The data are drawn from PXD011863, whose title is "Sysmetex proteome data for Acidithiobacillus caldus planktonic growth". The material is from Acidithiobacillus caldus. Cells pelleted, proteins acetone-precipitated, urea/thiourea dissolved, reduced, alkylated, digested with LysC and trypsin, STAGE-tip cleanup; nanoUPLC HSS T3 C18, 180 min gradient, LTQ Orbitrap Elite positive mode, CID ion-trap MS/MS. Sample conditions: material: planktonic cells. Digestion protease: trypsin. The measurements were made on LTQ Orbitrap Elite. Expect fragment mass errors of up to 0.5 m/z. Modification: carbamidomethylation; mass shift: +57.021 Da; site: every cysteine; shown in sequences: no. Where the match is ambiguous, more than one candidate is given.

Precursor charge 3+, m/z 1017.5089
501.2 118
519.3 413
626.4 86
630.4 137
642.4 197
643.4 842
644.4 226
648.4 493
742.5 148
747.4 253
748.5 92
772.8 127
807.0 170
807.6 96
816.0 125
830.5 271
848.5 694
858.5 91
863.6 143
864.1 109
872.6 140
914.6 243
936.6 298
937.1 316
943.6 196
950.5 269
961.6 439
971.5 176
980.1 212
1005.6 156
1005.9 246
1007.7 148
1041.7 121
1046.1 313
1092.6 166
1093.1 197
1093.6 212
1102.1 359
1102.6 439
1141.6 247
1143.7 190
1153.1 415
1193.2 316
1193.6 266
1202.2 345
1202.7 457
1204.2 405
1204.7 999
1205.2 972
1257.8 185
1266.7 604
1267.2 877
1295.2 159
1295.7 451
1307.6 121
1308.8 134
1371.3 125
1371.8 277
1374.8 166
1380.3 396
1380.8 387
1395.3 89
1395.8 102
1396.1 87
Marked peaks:
y(5)	519.3
y(6) +E	648.4
y(7) +V	747.4
y(8) +T	848.5
y(9) +L	961.6
y(10) +M	1092.6
y(12) +QS	1307.6
y(25) 2+	1380.3
b(5)	630.4
b(13) 2+	772.8
b(14) 2+ +S	816.0
b(15) 2+ +L	872.6
b(16) 2+ +Q	936.6
b(17) 2+ +S	980.1
b(19) 2+ +ML	1102.1
b(21) 2+ +TV	1202.2
b(22) 2+ +E	1266.7
b(23) 2+ +G	1295.2
y(5)-H2O	501.2
y(8)-H2O	830.5
y(9)-H2O	943.6
b(14)-H2O 2+	807.0
b(15)-H2O 2+	863.6
b(19)-H2O 2+	1093.1
b(20)-H2O 2+	1143.7
b(22)-H2O 2+	1257.8
y(7) iso1	748.5
Peptide: YQPQLDALRETVESLQSMLTVEGGTER (confidence 0.99)
Modifications: none; Mass error: +0.7 ppm; Bond coverage: 13 of 26; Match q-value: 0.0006; From protein: Uncharacterized protein (BAE27_08040, A0A1E7YMT1)